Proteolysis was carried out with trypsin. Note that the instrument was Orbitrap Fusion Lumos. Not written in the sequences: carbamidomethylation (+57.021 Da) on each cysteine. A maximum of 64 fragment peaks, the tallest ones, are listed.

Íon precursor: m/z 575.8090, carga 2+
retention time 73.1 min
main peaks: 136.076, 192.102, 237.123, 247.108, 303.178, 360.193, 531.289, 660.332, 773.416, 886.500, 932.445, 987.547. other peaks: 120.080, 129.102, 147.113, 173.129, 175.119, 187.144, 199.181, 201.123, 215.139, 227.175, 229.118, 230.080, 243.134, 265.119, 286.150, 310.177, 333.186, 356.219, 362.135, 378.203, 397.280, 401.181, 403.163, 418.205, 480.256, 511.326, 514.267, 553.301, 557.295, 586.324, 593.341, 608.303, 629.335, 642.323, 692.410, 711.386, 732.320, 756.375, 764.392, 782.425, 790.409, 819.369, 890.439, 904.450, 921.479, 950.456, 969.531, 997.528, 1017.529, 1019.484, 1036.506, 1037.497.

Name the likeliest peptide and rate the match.
YTLIELDQR - 0.99

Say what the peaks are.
[(886.500, "y7"), (660.332, "y5"), (773.416, "y6"), (303.178, "y2"), (136.076, "imm Y"), (247.108, "b2-H2O"), (987.547, "y8"), (237.123, "a2"), (360.193, "b3-H2O"), (531.289, "y4"), (265.119, "b2"), (199.181, "LI-CO internal"), (175.119, "y1"), (201.123, "LD-CO internal"), (215.139, "TL internal"), (418.205, "y3"), (187.144, "TL-CO internal"), (642.323, "y5-H2O"), (378.203, "b3"), (286.150, "y2-NH3"), (227.175, "LI internal"), (243.134, "IE internal"), (356.219, "LIE internal"), (969.531, "y8-H2O"), (401.181, "y3-NH3"), (229.118, "LD internal"), (514.267, "y4-NH3")]

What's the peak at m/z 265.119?
The ion observed at m/z 265.119 is b2. It represents the first 2 residues (YT), charge 1+.

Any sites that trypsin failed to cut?
The peptide contains none.

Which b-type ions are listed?
b2 and b3.